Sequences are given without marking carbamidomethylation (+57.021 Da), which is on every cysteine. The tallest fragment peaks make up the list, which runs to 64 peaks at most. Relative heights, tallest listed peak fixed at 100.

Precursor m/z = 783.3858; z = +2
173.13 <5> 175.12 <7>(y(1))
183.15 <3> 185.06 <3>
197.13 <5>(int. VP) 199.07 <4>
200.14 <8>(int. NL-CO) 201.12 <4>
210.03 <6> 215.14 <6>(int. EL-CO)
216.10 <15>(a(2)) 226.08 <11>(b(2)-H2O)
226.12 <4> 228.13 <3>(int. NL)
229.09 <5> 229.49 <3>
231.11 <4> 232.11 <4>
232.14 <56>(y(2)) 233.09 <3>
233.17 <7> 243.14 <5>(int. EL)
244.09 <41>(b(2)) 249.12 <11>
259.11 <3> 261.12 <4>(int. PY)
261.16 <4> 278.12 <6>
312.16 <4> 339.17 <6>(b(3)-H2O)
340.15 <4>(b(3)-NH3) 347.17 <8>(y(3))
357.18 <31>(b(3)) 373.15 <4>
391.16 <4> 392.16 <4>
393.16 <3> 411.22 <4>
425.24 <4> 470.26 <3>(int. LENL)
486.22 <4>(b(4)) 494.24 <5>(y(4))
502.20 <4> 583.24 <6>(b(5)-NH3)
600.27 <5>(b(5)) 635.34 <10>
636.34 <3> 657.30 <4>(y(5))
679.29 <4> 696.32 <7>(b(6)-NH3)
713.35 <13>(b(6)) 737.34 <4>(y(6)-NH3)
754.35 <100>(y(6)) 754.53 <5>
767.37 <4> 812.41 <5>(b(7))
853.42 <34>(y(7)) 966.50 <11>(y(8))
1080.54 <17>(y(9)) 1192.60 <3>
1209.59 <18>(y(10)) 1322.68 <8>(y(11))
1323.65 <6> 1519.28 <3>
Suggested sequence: NELENLVPYFN[+0.9840]GR
Estimated confidence: 99%
Monoisotopic mass: 1564.7522 Da
Precursor mass error: +3.1 ppm
Cleavages seen: 11 of 12
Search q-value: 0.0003
Neutral mass: 1564.757 Da
Stretches of unproven order: N1-E2

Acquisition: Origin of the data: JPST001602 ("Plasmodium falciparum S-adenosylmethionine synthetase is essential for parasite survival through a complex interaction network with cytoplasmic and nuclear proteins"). Recorded for this sample: organism: Plasmodium falciparum; strain: NF54; extract: streptavidin pull-down of biotinylated proteins; method: nanoLC-MS/MS Orbitrap Exploris 480 DDA positive mode. Digested with trypsin. Fragmentation method: HCD.